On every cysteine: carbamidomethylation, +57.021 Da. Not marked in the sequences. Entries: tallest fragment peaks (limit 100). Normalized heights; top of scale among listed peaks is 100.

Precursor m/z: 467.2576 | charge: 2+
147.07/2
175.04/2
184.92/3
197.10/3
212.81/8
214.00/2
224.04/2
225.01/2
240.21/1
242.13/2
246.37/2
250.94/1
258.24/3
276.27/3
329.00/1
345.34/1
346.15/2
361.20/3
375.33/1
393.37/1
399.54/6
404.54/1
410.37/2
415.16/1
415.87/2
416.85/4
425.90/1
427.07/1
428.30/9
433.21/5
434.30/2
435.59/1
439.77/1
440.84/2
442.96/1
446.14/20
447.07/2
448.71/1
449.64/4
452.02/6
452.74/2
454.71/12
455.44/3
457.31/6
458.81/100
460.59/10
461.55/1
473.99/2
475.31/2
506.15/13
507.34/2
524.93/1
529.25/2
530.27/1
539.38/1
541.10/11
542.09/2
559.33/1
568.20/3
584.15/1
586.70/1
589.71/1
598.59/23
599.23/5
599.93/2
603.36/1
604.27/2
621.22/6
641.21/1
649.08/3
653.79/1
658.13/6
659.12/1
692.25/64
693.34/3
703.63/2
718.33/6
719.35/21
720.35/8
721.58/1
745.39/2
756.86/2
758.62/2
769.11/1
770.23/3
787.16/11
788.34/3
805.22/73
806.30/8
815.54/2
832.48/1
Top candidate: KIADMVEK (prob. 99%)
Modifications: none | Explained intensity: 38% | Backbone bonds with an ion: 6 of 7 | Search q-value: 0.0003 | Protein's organism: Akkermansia muciniphila
Peaks accounted for: 805.22: y(7), 692.25: y(6), 506.15: y(4), 787.16: b(7), 541.10: b(5)-H2O, 428.30: b(4), 806.30: y(7) iso1, 621.22: y(5), 658.13: b(6), 693.34: y(6) iso1, 770.23: b(7)-NH3, 225.01: b(2)-NH3, 507.34: y(4) iso1, 542.09: b(5)-H2O iso1, 659.12: b(6) iso1

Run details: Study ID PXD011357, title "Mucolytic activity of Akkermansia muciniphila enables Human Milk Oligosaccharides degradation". Sample origin: Akkermansia muciniphila ATCC BAA-835. Sample details: strain: Muc T (ATCC BAA-835); material: cells; genotype: wild type; medium: basal medium with 0.5% purified mucin; time: 15 h. Digest: trypsin. Spectra from LTQ Orbitrap, fragmentation method CID. Fragment tolerance: 0.5 m/z.